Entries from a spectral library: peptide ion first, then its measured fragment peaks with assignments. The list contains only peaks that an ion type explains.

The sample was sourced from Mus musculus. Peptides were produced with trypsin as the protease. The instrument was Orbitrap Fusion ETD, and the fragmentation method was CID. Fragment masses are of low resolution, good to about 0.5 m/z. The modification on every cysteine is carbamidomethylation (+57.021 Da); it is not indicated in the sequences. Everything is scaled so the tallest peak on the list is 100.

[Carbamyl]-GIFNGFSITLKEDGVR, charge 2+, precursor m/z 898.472
peak 331.27 74 "y3"
peak 532.26 78 "b5"
peak 575.38 64 "y5"
peak 661.67 46 "y12^2+"
peak 703.42 68 "y6"
peak 718.75 41 "y13^2+"
peak 848.72 56 "y15^2+"
peak 917.51 100 "y8"
peak 918.59 64 "y8 13C"
peak 1030.65 46 "y9"
peak 1117.62 87 "y10"
peak 1322.74 53 "a12"
peak 1465.61 63 "b13"
peak 1466.77 71 "b13 13C"
Reliability: 0.85